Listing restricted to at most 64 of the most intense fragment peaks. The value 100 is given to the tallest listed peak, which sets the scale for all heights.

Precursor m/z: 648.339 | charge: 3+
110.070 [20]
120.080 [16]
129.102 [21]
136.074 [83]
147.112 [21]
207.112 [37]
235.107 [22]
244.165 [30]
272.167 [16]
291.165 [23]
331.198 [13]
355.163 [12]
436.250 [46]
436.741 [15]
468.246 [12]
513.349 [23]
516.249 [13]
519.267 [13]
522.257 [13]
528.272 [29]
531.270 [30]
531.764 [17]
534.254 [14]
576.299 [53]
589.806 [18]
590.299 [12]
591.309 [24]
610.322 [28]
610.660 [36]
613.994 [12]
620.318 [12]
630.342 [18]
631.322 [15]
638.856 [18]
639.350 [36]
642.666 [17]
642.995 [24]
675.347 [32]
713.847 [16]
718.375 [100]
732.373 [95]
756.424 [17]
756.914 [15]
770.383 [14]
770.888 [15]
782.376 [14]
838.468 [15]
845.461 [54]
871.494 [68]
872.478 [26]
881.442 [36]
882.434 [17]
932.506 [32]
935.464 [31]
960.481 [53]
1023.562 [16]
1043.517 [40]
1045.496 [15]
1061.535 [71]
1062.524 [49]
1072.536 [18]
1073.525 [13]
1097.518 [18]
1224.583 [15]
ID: NGPYKDLFHPEQLISGK - very likely, 90%
Formula: C89H135N23O26
Calculated mass: 1941.9949 Da
Cleavages seen: 7 of 16
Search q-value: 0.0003
Neutral mass: 1941.995 Da
Stretches of unproven order: N1-Y4, K5-F8, P10-Q12, S15-G16
Peak annotations:
  110.070 imm(H)
  120.080 imm(F)
  129.102 y1-H2O+
  136.074 imm(Y)
  147.112 y1+
  291.165 y3+
  355.163 PEQ internal
  436.250 y8++
  468.246 PEQL internal
  642.666 prec-NH3+++
  642.995 prec-NH3+++ M+1
  713.847 b12++
  756.424 y13++
  770.383 b13++
  770.888 b13++ M+1
  871.494 y8+
  935.464 b8+
  1072.536 b9+
Likely also present: REEIFGLDTYAAGSTSPK, charge 3, m/z 647.99; its peaks: y2+ 244.165, y3+ 331.198, y6+ 576.299, b5+ 675.347, y8+ 718.375, b6+ 732.373, b7+ 845.461, y9+ 881.442, b8+ 960.481, b9+ 1061.535, y11+ 1097.518

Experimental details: Sample conditions: organism: Saccharomyces cerevisiae. The sample was digested using trypsin. The method of fragmentation was HCD.